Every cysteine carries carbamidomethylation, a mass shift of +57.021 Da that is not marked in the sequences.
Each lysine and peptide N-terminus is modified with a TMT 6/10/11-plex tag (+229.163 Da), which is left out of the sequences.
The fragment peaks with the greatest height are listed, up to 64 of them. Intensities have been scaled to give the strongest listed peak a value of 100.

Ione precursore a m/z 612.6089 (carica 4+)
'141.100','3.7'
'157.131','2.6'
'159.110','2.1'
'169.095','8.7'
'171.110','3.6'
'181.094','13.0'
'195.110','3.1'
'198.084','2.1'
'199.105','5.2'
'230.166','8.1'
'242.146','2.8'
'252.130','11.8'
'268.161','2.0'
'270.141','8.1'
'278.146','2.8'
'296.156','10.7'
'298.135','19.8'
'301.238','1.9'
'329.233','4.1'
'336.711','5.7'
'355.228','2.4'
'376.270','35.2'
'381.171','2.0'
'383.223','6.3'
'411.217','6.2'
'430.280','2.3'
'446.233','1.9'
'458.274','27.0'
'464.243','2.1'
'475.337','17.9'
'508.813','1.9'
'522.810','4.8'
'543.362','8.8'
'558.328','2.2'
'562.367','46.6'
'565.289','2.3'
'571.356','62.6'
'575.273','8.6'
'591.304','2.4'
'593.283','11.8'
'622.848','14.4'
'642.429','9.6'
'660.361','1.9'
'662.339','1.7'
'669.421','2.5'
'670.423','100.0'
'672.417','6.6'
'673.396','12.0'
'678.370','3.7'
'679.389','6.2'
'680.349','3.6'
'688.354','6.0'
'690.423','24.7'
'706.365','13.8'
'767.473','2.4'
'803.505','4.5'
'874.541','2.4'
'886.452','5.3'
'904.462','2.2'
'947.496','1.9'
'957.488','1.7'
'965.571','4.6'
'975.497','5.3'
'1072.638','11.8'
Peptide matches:
1) VELVPPTPAEIPTAIQSVK	secure
Modifications: only the fixed ones
Elemental formula: C107[13C]8H193N23[15N]2O32
Theoretical neutral mass: 2446.4453 Da
Matched intensity: 83%
Organism: Mus musculus
Observed mass: 2446.406 Da
Order not fixed by the main ion series: P6-T7, P8-I11, P12-T13
Ion assignments:
'141.100','3.7' (int. PA-CO)
'157.131','2.6' (?)
'159.110','2.1' (?)
'169.095','8.7' (int. PA)
'171.110','3.6' (int. PT-CO)
'181.094','13.0' (int. PT-H2O)
'195.110','3.1' (int. PP)
'198.084','2.1' (?)
'199.105','5.2' (int. PT)
'230.166','8.1' (whole tag)
'242.146','2.8' (int. IQ)
'252.130','11.8' (int. TPA-H2O)
'268.161','2.0' (?)
'270.141','8.1' (int. TPA)
'278.146','2.8' (int. PPT-H2O)
'296.156','10.7' (int. PPT)
'298.135','19.8' (int. PAE)
'301.238','1.9' (a1)
'329.233','4.1' (b1)
'336.711','5.7' (y4-H2O^2+)
'355.228','2.4' (?)
'376.270','35.2' (y1)
'381.171','2.0' (?)
'383.223','6.3' (int. IPTA)
'411.217','6.2' (int. PAEI)
'430.280','2.3' (a2)
'446.233','1.9' (?)
'458.274','27.0' (b2)
'464.243','2.1' (int. PPTPA)
'475.337','17.9' (y2)
'508.813','1.9' (?)
'522.810','4.8' (?)
'543.362','8.8' (a3)
'558.328','2.2' (?)
'562.367','46.6' (y3)
'565.289','2.3' (?)
'571.356','62.6' (b3)
'575.273','8.6' (?)
'591.304','2.4' (?)
'593.283','11.8' (int. PPTPAE)
'622.848','14.4' (?)
'642.429','9.6' (a4)
'660.361','1.9' (?)
'662.339','1.7' (?)
'669.421','2.5' (?)
'670.423','100.0' (b4)
'672.417','6.6' (y4-H2O)
'673.396','12.0' (y4-NH3)
'678.370','3.7' (?)
'679.389','6.2' (?)
'680.349','3.6' (?)
'688.354','6.0' (?)
'690.423','24.7' (y4)
'706.365','13.8' (?)
'767.473','2.4' (b5)
'803.505','4.5' (y5)
'874.541','2.4' (y6)
'886.452','5.3' (?)
'904.462','2.2' (?)
'947.496','1.9' (?)
'957.488','1.7' (?)
'965.571','4.6' (b7)
'975.497','5.3' (?)
'1072.638','11.8' (y8)

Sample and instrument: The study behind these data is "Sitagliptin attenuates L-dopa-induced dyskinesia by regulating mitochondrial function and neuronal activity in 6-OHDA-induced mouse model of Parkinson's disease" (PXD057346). Species: Mus musculus. Sample conditions: run type: fraction series; material: striatum; mixed conditions: vehicle + L-dopa and sitagliptin + L-dopa; fraction: fraction 11. The peptides come from proteins digested with trypsin. Run on Orbitrap Exploris 240, fragmented with HCD.